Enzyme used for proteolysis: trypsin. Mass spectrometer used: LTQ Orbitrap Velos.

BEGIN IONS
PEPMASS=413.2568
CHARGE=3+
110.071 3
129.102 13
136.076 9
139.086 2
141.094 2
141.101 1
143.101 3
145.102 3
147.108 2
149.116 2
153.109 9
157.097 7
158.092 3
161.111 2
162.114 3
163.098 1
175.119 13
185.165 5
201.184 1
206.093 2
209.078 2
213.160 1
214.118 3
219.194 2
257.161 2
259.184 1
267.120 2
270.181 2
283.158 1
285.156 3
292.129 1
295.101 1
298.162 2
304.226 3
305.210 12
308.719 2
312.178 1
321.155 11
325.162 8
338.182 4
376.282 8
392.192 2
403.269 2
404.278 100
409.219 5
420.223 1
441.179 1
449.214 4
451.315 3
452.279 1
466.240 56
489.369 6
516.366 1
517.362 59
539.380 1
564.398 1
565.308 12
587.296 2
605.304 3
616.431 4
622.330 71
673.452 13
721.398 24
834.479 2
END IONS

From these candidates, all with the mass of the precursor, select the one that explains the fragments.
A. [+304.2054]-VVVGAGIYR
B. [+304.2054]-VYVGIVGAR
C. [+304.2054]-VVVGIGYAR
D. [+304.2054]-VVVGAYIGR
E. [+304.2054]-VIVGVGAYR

Select E ([+304.2054]-VIVGVGAYR).

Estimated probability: 0.99
Peak labels: 129.10 -> int. VG-CO, 136.08 -> immonium Y, 157.10 -> int. VG, 158.09 -> y1-NH3, 175.12 -> y1, 185.17 -> int. IV-CO, 213.16 -> int. IV, 214.12 -> int. GVG, 270.18 -> int. IVG, 283.16 -> y5++, 285.16 -> int. GVGA, 292.13 -> int. GAY, 305.21 -> whole tag, 321.16 -> y2-NH3, 338.18 -> y2, 376.28 -> a1, 392.19 -> y3-NH3, 404.28 -> b1, 409.22 -> y3, 449.21 -> y4-NH3, 466.24 -> y4, 489.37 -> a2, 517.36 -> b2, 565.31 -> y5, 605.30 -> y6-NH3, 616.43 -> b3, 622.33 -> y6, 673.45 -> b4, 721.40 -> y7, 834.48 -> y8